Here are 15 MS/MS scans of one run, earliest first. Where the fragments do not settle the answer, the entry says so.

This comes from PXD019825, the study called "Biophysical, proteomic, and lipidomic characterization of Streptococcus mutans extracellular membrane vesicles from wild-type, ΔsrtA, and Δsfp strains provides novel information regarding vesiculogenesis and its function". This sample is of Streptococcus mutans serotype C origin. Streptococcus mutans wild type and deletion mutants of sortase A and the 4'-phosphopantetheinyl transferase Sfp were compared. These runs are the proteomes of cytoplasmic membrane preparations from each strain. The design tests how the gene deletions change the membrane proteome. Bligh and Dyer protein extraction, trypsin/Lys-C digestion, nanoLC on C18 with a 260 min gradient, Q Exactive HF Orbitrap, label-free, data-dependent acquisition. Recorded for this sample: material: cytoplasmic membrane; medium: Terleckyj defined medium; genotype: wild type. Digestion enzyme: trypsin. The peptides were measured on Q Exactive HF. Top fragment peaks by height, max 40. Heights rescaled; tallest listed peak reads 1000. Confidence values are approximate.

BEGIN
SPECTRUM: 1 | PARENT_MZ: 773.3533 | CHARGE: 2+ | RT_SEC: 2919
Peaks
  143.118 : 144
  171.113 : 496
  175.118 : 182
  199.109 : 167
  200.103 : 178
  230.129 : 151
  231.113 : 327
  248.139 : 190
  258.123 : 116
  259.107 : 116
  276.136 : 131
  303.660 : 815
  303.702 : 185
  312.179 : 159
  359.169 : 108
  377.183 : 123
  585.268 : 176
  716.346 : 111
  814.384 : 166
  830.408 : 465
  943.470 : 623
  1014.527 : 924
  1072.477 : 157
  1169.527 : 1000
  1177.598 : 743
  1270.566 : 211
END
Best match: QFTPEEMEELHR
Assignment confidence: very strong, 99%
Also possible: none close
Molecular formula: C66H100N18O23S
Precursor error: -0.6 ppm
Explained intensity: 35%
Source protein: DivIVA domain-containing protein (IGS65_005155, A0AAX1K0I7)
Ion assignments: y9 1169.527, y10 1270.566, a2 248.139, y1 175.118, y9(2+) 585.268, y6 814.384, y2 312.179, y8 1072.477, b2 276.136, b3 377.183, b2-NH3 259.107, b2-H2O 258.123, b3-H2O 359.169

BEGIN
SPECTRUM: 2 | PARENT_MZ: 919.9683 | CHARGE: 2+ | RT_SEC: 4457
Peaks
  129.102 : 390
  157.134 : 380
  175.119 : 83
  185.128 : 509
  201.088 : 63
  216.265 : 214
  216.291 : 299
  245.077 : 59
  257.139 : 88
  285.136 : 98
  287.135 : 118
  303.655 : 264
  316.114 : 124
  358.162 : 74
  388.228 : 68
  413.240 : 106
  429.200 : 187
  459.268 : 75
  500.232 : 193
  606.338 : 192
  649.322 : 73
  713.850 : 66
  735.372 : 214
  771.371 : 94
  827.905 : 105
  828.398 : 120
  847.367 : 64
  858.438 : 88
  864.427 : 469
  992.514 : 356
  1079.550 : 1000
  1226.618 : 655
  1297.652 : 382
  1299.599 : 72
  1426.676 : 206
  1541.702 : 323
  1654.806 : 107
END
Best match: AIIDEAFSKEEFAAAAR
Assignment confidence: very strong, 99%
Also possible: none close
Molecular formula: C82H127N21O27
Precursor error: +0.6 ppm
Explained intensity: 75%
Source protein: L-lactate dehydrogenase (ldh, P26283)
Ion assignments: y10 1079.550, y11 1226.618, b2 185.128, y8 864.427, y12 1297.652, a2 157.134, y9 992.514, y14 1541.702, y7 735.372, y13 1426.676, y6 606.338, IDEA internal 429.200, DEA internal 316.114, y15 1654.806, b4 413.240, y15(2+) 827.905, y14(2+) 771.371, y1 175.119, y5 459.268, IDE internal 358.162, y12(2+) 649.322, y4 388.228, y13(2+) 713.850, EA internal 201.088, DE internal 245.077

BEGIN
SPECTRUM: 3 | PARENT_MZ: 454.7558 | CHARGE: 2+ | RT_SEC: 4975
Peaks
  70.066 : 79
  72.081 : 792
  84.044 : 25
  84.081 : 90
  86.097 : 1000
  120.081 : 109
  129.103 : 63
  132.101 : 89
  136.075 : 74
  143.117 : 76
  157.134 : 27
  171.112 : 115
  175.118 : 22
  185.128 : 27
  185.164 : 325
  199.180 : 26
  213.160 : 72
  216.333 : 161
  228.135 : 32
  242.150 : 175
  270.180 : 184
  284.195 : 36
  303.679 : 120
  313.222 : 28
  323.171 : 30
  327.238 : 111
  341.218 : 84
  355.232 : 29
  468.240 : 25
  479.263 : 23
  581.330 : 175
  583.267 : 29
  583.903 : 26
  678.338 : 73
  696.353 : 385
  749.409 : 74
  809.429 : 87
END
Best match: IVDSYIAK
Assignment confidence: moderate, 75%
Also possible: none of these - very weak, 25%
Ion assignments: imm(L/I) 86.097, imm(V) 72.081, y6 696.353, a2 185.164, y5 581.330, imm(K-NH3) 84.081, imm(Y) 136.075, y6-H2O 678.338, b2 213.160, y1-H2O 129.103, y3-H2O 313.222, IA internal 185.128, IA-CO internal 157.134

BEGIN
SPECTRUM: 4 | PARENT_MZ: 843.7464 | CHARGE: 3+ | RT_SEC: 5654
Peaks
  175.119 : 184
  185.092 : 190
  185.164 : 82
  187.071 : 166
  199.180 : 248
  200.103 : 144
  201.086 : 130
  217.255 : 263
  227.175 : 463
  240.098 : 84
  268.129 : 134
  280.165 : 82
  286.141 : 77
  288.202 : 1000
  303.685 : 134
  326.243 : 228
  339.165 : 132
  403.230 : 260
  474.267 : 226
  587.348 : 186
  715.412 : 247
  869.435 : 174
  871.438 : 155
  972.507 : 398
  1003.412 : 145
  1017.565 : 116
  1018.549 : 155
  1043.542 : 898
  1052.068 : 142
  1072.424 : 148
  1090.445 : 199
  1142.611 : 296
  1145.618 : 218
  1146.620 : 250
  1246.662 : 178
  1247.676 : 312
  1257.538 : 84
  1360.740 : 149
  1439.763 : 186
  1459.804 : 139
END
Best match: NGQGADAM[Oxidation]LESPSLVAEQQLADLR
Assignment confidence: strong, 90%
Also possible: none close
Molecular formula: C104H173N31O40S
Precursor error: -0.1 ppm
Explained intensity: 54%
Source protein: Aspartate--tRNA(Asp/Asn) ligase (aspS, A0AAX1K2V3)
Ion assignments: y2 288.202, y9 1043.542, y8 972.507, y10 1142.611, y3 403.230, y6 715.412, y4 474.267, b11 1090.445, SP internal 185.092, y5 587.348, y13 1439.763, y1 175.119, AD internal 187.071, b11-H2O 1072.424, b10 1003.412, AE internal 201.086

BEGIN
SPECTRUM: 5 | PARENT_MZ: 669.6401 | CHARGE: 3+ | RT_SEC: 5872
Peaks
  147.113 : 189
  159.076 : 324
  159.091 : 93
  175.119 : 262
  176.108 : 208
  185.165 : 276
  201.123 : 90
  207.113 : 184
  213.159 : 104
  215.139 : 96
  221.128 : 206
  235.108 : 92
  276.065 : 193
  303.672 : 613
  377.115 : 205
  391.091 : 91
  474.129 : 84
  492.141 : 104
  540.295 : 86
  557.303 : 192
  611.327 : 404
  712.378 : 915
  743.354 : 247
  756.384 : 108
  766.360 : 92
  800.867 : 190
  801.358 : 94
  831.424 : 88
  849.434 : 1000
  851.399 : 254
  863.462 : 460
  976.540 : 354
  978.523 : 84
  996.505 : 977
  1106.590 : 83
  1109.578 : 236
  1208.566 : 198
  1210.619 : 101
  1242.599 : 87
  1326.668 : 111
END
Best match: SAFTDC[Carbamidomethyl]DTLFHTAAFFR
Assignment confidence: very strong, 99%
Also possible: none close
Molecular formula: C91H127N23O27S
Precursor error: -0.4 ppm
Explained intensity: 59%
Source protein: NAD-dependent epimerase/dehydratase domain-containing protein (SMU_383c, Q8DVT4)
Ion assignments: y7 849.434, y8 996.505, y6 712.378, y5 611.327, b2 159.076, y1 175.119, y14(2+) 851.399, y12(2+) 743.354, y9 1109.578, TDC[Carbamidomethyl] internal 377.115, DC[Carbamidomethyl] internal 276.065, y13(2+) 800.867, TDC[Carbamidomethyl]D internal 492.141, y10 1210.619, TL internal 215.139, DC[Carbamidomethyl]D internal 391.091, y7-H2O 831.424, y4 540.295

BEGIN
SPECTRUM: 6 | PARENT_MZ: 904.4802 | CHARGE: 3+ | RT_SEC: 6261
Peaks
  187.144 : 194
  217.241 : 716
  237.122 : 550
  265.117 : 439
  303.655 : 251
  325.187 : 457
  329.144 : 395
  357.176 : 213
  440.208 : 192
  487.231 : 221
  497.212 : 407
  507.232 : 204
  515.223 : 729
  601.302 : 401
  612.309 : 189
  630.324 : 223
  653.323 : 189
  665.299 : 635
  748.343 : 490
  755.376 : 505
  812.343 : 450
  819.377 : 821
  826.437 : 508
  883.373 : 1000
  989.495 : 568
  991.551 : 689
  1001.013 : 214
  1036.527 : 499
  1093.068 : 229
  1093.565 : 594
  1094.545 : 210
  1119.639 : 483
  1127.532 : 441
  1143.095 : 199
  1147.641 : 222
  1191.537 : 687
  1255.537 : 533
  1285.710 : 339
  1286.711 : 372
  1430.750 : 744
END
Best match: LGADAVIAEGMEAGGHIGKLTTMTLVR
Assignment confidence: weak, 60%
Also possible: none of these - weak, 40%
Ion assignments: y20(2+) 1036.527, y10 1119.639, y21(2+) 1093.068, y19(2+) 1001.013, b4 357.176

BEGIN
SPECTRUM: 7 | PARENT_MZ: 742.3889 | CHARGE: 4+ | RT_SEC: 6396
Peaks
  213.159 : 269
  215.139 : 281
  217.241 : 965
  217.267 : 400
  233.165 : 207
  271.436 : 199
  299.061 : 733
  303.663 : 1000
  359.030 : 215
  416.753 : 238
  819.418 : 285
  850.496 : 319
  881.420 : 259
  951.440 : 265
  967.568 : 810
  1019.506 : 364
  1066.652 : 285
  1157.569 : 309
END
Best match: KILPDITSVVVFDTAFHTTM[Oxidation]PEVAYR
Assignment confidence: weak, 60%
Also possible: none of these - weak, 40%
Ion assignments: b9 967.568, b8-H2O 850.496, b10 1066.652, y7 881.420

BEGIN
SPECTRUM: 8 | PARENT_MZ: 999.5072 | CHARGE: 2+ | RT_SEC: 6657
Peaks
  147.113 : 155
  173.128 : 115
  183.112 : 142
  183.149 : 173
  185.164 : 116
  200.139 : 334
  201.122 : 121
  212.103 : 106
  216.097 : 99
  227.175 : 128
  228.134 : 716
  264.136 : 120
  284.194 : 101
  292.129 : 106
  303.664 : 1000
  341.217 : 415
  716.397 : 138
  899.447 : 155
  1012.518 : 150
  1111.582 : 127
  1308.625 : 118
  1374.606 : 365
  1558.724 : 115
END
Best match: NILVAIDGSYESELAFEK
Assignment confidence: strong, 90%
Also possible: none close
Molecular formula: C90H140N20O31
Precursor error: +0.3 ppm
Explained intensity: 46%
Source protein: Universal stress protein (IGS65_009305, A0AAX1K329)
Ion assignments: b2 228.134, b3 341.217, y12 1374.606, a2 200.139, y1 147.113, IL internal 227.175, y14 1558.724, LVA internal 284.194

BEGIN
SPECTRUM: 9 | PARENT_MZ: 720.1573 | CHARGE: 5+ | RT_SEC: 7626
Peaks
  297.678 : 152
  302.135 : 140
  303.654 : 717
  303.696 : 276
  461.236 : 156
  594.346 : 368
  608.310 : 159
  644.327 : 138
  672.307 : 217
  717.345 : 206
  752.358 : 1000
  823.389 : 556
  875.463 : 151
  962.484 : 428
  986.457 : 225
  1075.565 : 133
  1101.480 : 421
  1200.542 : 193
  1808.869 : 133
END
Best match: NSHLGYVNTDDIKVPFDSLENYISSIEHYVK
Assignment confidence: weak, 60%
Also possible: none of these - weak, 40%
Ion assignments: y8 962.484, b10 1101.480, b9 986.457, b6 672.307, y7 875.463, y9 1075.565

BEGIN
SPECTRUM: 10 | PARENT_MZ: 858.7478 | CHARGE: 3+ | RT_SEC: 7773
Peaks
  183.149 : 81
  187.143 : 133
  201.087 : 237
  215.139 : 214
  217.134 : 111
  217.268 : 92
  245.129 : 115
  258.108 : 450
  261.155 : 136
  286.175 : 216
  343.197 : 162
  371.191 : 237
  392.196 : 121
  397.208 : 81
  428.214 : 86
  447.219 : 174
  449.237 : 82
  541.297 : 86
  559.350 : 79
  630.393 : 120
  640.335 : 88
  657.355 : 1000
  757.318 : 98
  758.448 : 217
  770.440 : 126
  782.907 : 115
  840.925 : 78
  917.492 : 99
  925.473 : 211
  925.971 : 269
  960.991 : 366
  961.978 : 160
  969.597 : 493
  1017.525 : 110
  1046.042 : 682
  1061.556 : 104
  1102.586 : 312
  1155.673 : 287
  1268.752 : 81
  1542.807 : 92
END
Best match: EALPFFYSDLNTDGSFIPLGENK
Assignment confidence: strong, 90%
Also possible: none close
Molecular formula: C119H172N26O38
Precursor error: -4.3 ppm
Explained intensity: 30%
Source protein: Probable DNA-directed RNA polymerase subunit delta (rpoE, Q8DWG2)
Ion assignments: y6 657.355, b2 201.087, a3 286.175, y4 447.219, y2 261.155, y7 770.440, PFF internal 392.196, y10 1061.556, PFFYSD internal 757.318, y6-NH3 640.335, PLGE internal 397.208

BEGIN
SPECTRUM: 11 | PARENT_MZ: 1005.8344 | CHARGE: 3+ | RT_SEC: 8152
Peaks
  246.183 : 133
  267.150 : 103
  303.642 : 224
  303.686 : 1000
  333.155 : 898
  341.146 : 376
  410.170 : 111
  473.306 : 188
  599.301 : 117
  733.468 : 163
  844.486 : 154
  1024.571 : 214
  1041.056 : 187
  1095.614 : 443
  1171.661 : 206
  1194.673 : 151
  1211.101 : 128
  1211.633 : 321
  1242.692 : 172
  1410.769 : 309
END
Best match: NAFFDPQDPKGM[Oxidation]QLSEVAYQFLGGLVK
Assignment confidence: strong, 90%
Also possible: none close
Molecular formula: C138H207N33O41S
Precursor error: -1.1 ppm
Explained intensity: 59%
Source protein: Glutamine synthetase (glnA, Q8DVU9)
Ion assignments: b3 333.155, y10 1095.614, DPQ internal 341.146, y13 1410.769, y9 1024.571, y5 473.306, y19(2+) 1041.056, y7 733.468, y8-NH3 844.486, y11 1194.673, y2 246.183, FFD internal 410.170

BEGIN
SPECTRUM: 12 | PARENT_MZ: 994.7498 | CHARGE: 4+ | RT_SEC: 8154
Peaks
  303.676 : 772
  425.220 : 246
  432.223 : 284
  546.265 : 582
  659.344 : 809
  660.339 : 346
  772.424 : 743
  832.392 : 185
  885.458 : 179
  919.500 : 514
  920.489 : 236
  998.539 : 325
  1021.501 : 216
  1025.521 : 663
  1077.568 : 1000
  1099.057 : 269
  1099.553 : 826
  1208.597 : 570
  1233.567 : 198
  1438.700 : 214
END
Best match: LINKETGEIKTQEVFFGDFPLMTEMGTFIINGAER
Assignment confidence: strong, 90%
Also possible: none close
Molecular formula: C179H279N43O55S2
Precursor error: -2.4 ppm
Explained intensity: 69%
Source protein: DNA-directed RNA polymerase subunit beta (rpoB, Q8DS46)
Ion assignments: y10 1077.568, y6 659.344, y7 772.424, b18(2+) 1025.521, y5 546.265, y11 1208.597, y8 919.500, b9 998.539, y4 432.223, b19(2+) 1099.057, y18(2+) 1021.501, y13 1438.700, b8 885.458

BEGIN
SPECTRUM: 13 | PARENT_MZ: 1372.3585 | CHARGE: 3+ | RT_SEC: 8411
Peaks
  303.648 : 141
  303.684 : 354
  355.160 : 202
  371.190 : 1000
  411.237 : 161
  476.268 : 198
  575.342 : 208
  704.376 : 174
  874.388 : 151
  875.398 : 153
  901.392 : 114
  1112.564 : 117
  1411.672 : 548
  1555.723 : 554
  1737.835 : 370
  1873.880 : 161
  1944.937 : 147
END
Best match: IEQIGTPQELYNEPANKFVAGFIGSPAMNFFEVTVEK
Assignment confidence: weak, 60%
Also possible: none of these - weak, 40%
Ion assignments: b3 371.190, y14 1555.723, y12 1411.672, y5 575.342, PQE internal 355.160, y4 476.268, y6 704.376, y9 1112.564

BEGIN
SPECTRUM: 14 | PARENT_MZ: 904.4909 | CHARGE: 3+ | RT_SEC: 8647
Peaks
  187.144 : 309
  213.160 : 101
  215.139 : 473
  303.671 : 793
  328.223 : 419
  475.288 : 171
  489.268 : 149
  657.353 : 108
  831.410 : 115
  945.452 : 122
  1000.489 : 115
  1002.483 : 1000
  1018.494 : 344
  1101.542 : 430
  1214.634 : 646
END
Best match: TLLFIADDEPVVALLVGNDQVNEVK
Assignment confidence: strong, 90%
Also possible: none close
Molecular formula: C122H199N29O40
Precursor error: +2.9 ppm
Explained intensity: 83%
Source protein: Proline--tRNA ligase (proS, Q8DSJ9)
Ion assignments: y9 1002.483, b11 1214.634, b2 215.139, y10 1101.542, b3 328.223, b9 1018.494, a2 187.144, b4 475.288, y4 489.268, y8 945.452, b9-H2O 1000.489, y7 831.410, LV internal 213.160

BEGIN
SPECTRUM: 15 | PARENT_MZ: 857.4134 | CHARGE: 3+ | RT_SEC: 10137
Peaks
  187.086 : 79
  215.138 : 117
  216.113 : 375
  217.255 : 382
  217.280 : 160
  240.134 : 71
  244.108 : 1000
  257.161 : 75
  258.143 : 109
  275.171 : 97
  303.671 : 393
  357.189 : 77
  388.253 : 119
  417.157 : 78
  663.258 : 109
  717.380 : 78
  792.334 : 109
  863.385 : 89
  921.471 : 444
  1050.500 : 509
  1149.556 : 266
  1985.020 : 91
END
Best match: GWITDEAVEFATTVEGFEEAIQK
Assignment confidence: strong, 90%
Also possible: none close
Molecular formula: C116H172N26O40
Precursor error: -1.6 ppm
Explained intensity: 69%
Source protein: Glycosyltransferase (IGS65_000790, A0AAX1K2N6)
Ion assignments: b2 244.108, y9 1050.500, y8 921.471, a2 216.113, y10 1149.556, y3 388.253, IT internal 215.138, y2-NH3 258.143, y2 275.171, y6 717.380, TDEA internal 417.157, b3 357.189, y2-H2O 257.161